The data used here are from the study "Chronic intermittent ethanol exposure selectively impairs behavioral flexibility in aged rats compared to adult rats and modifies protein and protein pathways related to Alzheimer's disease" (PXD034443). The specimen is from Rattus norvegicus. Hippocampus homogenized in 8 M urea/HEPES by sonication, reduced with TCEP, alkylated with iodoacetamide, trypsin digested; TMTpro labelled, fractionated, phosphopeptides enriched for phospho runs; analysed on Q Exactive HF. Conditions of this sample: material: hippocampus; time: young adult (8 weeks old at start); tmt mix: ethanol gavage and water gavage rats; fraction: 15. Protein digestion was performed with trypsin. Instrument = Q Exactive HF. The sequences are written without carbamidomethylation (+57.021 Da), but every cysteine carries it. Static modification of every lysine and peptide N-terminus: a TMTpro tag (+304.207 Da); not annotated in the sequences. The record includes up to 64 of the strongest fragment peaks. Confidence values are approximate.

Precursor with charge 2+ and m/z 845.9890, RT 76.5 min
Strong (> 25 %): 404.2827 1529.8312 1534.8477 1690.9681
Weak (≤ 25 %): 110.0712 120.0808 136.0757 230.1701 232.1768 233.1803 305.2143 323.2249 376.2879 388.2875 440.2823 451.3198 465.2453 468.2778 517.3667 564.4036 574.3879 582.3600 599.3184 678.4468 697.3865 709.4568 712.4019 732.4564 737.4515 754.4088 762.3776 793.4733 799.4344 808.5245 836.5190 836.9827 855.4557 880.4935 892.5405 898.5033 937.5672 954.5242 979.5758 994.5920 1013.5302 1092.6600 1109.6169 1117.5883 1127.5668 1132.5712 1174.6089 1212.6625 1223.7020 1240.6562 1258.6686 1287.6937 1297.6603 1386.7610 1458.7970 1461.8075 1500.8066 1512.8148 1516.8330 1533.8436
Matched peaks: {"136.0757": "imm. Y", "305.2143": "intact tag", "376.2879": "a1", "404.2827": "b1", "451.3198": "y1", "517.3667": "b2", "574.3879": "b3", "582.3600": "y2", "697.3865": "y3", "709.4568": "a4", "737.4515": "b4", "754.4088": "y4", "808.5245": "a5", "836.5190": "b5", "836.9827": "prec-H2O(2+)", "855.4557": "y5", "937.5672": "b6", "954.5242": "y6", "994.5920": "b7", "1109.6169": "b8", "1117.5883": "y7", "1174.6089": "y8", "1212.6625": "a9", "1240.6562": "b9", "1287.6937": "y9", "1690.9681": "prec"}
Ranked matches:
  VLGYVTGDMK (prob. 0.99)
PTMs: only the fixed ones
Chemical formula: C64[13C]14H129N13[15N]4O21S
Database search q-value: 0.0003
Protein match: Urea transporter 1 (Slc14a1, P97689)
Position in protein: 29-38
Measured neutral mass: 1689.963 Da
Residues whose order the peaks leave open: none